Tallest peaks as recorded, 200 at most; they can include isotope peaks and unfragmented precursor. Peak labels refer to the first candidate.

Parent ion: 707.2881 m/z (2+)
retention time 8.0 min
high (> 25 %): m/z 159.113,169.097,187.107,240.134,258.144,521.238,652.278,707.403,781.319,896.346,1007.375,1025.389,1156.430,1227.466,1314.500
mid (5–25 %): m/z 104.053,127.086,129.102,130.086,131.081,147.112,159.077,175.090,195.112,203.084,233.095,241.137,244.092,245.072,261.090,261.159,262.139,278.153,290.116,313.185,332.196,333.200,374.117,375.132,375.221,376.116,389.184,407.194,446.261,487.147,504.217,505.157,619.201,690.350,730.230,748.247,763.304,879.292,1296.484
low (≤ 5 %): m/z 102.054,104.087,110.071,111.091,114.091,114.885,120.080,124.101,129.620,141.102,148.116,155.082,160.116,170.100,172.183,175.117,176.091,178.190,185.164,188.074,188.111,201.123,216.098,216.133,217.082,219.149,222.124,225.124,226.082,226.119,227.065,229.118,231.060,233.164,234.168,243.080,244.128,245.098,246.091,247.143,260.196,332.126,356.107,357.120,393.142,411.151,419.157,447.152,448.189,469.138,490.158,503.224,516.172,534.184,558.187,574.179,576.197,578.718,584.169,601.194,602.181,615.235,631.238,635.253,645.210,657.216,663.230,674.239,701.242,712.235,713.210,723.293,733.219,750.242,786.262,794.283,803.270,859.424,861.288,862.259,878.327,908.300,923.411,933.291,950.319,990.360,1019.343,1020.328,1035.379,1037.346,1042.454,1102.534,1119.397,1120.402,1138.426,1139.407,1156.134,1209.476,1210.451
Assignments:
y8	1025.389
b3-18	240.134
y7	896.346
b2-18	169.097
y9	1156.430
y10	1227.466
y11	1314.500
y6	781.319
a2	159.113
y4	521.238
y5	652.278
b2	187.107
b9	1007.375
b3	258.144
imm M	104.053
y2	278.153
int AM-28	175.090
b4	389.184
int ME	261.090
int EMN	375.132
int MED	376.116
y1	147.112
y3	407.194
int AM	203.084
int NE	244.092
int SA-28	131.081
y1-18	129.102
y6-18	763.304
y11-18	1296.484
int ME-28	233.095
int MEDE	505.157
int SA	159.077
b3-18 isotope	241.137
int SAM	290.116
y1-17	130.086
int EDE	374.117
int SAME	419.157
int EMN-18	357.120
int EDE-18	356.107
int MN	246.091
y5-17	635.253
b10-17	1119.397
b9-17	990.360
b2-18 isotope	170.100
y9-17	1139.407
int DEMN	490.158
int NE isotope	245.098
int NE-18	226.082
imm E	102.054
int AME	332.126
y9^2+	578.718
b2 isotope	188.111
int AMED	447.152
y4-18	503.224
int ME-18	243.080
y9-18	1138.426
b10-17 isotope	1120.402
int NE-28	216.098
a2 isotope	160.116
int AM-28 isotope	176.091
y1 isotope	148.116
Ranked matches:
- VSAMEDEMNEMK, probability 99%
Modifications: none; Theoretical neutral mass: 1412.5622 Da; Mass error: -0.4 ppm; Explained intensity: 74%; Bonds covered: 11 of 11; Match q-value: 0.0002; Precursor neutral mass: 1412.562 Da; Stretches of unproven order: none

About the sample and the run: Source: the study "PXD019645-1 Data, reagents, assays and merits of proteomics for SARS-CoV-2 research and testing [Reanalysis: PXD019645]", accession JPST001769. Digestion: trypsin. Spectra were acquired on Orbitrap Fusion Lumos.